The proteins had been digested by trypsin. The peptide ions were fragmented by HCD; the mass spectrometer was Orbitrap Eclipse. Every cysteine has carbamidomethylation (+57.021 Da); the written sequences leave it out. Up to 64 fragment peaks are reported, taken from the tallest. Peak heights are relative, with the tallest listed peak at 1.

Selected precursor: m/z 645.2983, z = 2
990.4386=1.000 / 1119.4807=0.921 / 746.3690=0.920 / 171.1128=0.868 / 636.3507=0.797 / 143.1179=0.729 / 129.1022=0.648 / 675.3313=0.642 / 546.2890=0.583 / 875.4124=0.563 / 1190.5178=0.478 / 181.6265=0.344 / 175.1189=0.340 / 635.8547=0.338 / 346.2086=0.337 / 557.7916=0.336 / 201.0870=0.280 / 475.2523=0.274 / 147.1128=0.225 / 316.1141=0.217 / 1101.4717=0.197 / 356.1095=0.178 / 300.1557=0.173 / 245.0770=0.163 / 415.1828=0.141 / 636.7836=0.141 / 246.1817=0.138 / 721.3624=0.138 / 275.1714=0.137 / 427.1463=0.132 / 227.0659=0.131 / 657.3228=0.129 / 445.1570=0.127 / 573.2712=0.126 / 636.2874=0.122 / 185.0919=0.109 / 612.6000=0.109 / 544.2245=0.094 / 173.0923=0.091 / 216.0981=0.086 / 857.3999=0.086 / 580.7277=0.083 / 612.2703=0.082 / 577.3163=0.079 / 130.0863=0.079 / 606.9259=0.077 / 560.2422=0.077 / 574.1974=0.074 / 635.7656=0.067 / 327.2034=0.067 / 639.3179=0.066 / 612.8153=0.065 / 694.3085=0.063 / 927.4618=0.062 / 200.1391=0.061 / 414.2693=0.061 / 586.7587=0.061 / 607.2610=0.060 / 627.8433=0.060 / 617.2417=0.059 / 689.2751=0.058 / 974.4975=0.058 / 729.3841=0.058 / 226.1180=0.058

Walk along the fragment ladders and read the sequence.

The precursor, m/z 645.2983 with charge state 2+, has neutral mass 1288.582 Da.

For the y series, read from the C-terminus and start from water plus a proton (19.018):
y1 147.1128: +128.0950 = K
y? 275.1714: +128.0586 = maybe Q, or A + G; order not shown
y? 346.2086: +71.0372 = A
y? 475.2523: +129.0437 = E
y? 546.2890: +71.0367 = A
y? 675.3313: +129.0423 = E
y? 746.3690: +71.0377 = A
y? 875.4124: +129.0434 = E
y? 990.4386: +115.0262 = D
y? 1119.4807: +129.0421 = E
y? 1190.5178: +71.0371 = A
Mass difference, last y ion to MH+: 99.07 = V

The b ions, taken from the N-terminus, build up from a proton (1.007):
b2 171.1128: +170.1055 = maybe A + V, or G + L/I; order not shown
b3 300.1557: +129.0429 = E
b4 415.1828: +115.0271 = D
b5 544.2245: +129.0417 = E

These steps get as far as VAEDEAEAEA<gap 128.0586>K, leaving the gaps open.

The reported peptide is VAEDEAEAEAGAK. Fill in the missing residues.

128.0586 = GA (calculated 128.059)
The peptide's calculated mass is 1288.578 Da.

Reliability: very high
Fragment matches: y1-18 (129.1022); y1-17 (130.0863); a2 (143.1179); y1 (147.1128); b2 (171.1128); int(AE-28) (173.0923); y2-18 (200.1391); int(AE) (201.0870); int(ED-18) (227.0659); int(ED) (245.0770); y3 (275.1714); b3 (300.1557); int(AED) (316.1141); y4 (346.2086); b4 (415.1828); int(AEDE) (445.1570); y5 (475.2523); b5 (544.2245); y6 (546.2890); y11(2+) (560.2422); y12-18(2+) (586.7587); p-18(2+) (636.2874); p-17(2+) (636.7836); y7-18 (657.3228); y7 (675.3313); y8 (746.3690); y9-18 (857.3999); y9 (875.4124); y10 (990.4386); y11-18 (1101.4717); y11 (1119.4807); y12 (1190.5178)